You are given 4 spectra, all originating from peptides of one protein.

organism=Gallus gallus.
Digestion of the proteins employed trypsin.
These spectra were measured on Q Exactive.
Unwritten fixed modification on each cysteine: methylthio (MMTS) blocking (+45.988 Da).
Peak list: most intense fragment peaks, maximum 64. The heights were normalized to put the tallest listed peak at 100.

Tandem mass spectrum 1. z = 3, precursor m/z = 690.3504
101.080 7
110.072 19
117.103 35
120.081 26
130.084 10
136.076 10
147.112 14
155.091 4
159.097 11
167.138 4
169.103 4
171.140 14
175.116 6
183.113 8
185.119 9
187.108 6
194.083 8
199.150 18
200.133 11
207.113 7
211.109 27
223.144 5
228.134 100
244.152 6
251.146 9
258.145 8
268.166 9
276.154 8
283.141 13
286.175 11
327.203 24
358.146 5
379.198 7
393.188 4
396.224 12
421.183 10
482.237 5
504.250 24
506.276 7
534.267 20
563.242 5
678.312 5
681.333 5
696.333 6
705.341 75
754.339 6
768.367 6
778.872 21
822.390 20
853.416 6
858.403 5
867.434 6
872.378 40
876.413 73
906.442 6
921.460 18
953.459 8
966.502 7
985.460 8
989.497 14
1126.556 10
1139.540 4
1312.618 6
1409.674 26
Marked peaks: {"147.112": "y1", "276.154": "y2", "504.250": "y4", "678.312": "y6", "876.413": "y8", "989.497": "y9", "1126.556": "y10", "1312.618": "y12", "1409.674": "y13", "705.341": "y13++", "778.872": "y14++", "822.390": "y15++", "921.460": "y17++", "228.134": "b2", "327.203": "b3", "130.084": "y1-NH3", "258.145": "y2-H2O", "858.403": "y8-H2O", "696.333": "y13-H2O++", "211.109": "b2-NH3", "953.459": "b18-NH3++", "187.108": "internal VS", "268.166": "internal VVS-H2O", "286.175": "internal VVS", "358.146": "internal PME", "421.183": "internal PGEH", "534.267": "internal PGEHL", "110.072": "imm(H)", "120.081": "imm(F)"}
Interpretation: VQVVSFPGEHLPTSSPMEK, 99%
Looks chimeric with: NPALLPPDAAPCR, 2+, precursor 690.84. Ions: b3 283.141, b4 396.224, y5 563.242, y8 872.378, y9 985.460

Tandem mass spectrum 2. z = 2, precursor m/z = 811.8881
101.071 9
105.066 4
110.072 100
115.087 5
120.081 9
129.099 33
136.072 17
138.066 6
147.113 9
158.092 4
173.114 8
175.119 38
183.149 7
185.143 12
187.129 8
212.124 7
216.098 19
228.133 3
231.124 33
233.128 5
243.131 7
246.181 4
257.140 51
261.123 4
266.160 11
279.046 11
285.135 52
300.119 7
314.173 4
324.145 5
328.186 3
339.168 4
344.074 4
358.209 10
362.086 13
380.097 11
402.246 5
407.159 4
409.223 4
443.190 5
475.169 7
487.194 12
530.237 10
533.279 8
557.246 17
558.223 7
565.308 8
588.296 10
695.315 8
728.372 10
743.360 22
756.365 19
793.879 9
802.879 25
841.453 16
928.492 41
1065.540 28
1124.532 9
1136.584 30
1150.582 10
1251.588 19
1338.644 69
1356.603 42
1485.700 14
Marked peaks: {"175.119": "y1", "402.246": "y4", "565.308": "y5", "728.372": "y6", "841.453": "y7", "928.492": "y8", "1065.540": "y9", "533.279": "y9++", "1136.584": "y10", "1338.644": "y12", "1485.700": "y13", "743.360": "y13++", "285.135": "b2", "487.194": "b4", "158.092": "y1-NH3", "257.140": "a2", "802.879": "precursor-H2O++", "228.133": "internal GGL", "110.072": "imm(H)", "120.081": "imm(F)"}
Interpretation: HFSDAHSLYYGGLR, 99%

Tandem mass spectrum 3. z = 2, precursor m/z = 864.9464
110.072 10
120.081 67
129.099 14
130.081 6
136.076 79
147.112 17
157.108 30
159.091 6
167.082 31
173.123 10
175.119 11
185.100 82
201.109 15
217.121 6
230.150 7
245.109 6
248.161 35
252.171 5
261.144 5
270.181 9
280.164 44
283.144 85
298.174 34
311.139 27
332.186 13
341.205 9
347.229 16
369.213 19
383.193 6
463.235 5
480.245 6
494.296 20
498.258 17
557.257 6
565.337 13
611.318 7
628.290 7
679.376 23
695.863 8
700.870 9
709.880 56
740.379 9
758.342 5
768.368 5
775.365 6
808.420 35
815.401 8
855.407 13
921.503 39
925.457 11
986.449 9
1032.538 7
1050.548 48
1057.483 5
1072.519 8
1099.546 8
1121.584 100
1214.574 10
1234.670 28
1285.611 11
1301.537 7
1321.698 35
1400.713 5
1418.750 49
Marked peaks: {"147.112": "y1", "248.161": "y2", "347.229": "y3", "494.296": "y4", "565.337": "y5", "679.376": "y6", "808.420": "y7", "921.503": "y8", "1050.548": "y9", "1121.584": "y10", "1234.670": "y11", "1321.698": "y12", "1418.750": "y13", "709.880": "y13++", "311.139": "b2", "230.150": "y2-H2O", "1032.538": "y9-H2O", "700.870": "y13-H2O++", "283.144": "a2", "280.164": "internal PSI-H2O", "298.174": "internal PSI", "369.213": "internal PSIA", "498.258": "internal PSIAE", "120.081": "imm(F)", "136.076": "imm(Y)"}
Interpretation: YFPSIAELENAFVTK, 99%
Looks chimeric with: AIFLADGNIFTTGFSR, 2+, precursor 865.45. Ions: y1 175.119, y7 815.401, y10 1099.546, y11 1214.574, y12 1285.611

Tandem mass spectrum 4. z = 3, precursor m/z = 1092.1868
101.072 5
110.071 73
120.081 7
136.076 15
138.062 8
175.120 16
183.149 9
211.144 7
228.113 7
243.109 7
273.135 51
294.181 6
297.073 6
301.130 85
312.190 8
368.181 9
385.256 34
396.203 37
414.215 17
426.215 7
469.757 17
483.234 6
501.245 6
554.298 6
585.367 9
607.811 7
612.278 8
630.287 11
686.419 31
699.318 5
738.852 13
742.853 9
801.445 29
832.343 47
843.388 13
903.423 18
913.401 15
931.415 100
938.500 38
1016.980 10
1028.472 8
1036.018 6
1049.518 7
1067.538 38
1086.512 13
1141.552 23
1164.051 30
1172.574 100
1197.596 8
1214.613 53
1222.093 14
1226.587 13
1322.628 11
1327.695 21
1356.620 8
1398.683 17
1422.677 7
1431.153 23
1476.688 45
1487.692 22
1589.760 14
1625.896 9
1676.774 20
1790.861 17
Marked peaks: {"175.120": "y1", "385.256": "y3", "585.367": "y5", "686.419": "y6", "801.445": "y7", "938.500": "y8", "469.757": "y8++", "1067.538": "y9", "1214.613": "y10", "607.811": "y10++", "1327.695": "y11", "1476.688": "y12", "738.852": "y12++", "1589.760": "y13", "1790.861": "y15", "1016.980": "y17++", "1172.574": "y20++", "1222.093": "y21++", "1431.153": "y25++", "1487.692": "y26++", "301.130": "b2", "414.215": "b3", "501.245": "b4", "630.287": "b5", "832.343": "b7", "931.415": "b8", "1028.472": "b9", "1141.552": "b10", "1356.620": "b12", "742.853": "b13++", "843.388": "b15++", "1049.518": "y9-H2O", "1197.596": "y10-NH3", "1164.051": "y20-NH3++", "1422.677": "y25-NH3++", "396.203": "b3-H2O", "483.234": "b4-H2O", "612.278": "b5-H2O", "699.318": "b6-H2O", "913.401": "b8-H2O", "273.135": "a2", "903.423": "a8", "1086.512": "precursor-NH3+++", "183.149": "internal PI-CO", "211.144": "internal PI", "243.109": "internal NQ", "294.181": "internal PIT-H2O", "312.190": "internal PIT", "101.072": "imm(Q)", "110.071": "imm(H)", "120.081": "imm(F)", "136.076": "imm(Y)"}
Interpretation: HYLSESDVPITNQNSLCIFEHDTSLPLR, 99%

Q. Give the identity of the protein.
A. Amine oxidase (AOC3, A0A1D5PTV1).

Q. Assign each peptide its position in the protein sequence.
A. YFPSIAELENAFVTK (259-273), HYLSESDVPITNQNSLCIFEHDTSLPLR (404-431), HFSDAHSLYYGGLR (433-446), VQVVSFPGEHLPTSSPMEK (595-613).

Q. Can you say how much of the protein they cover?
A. Coverage 10% (76/761 residues).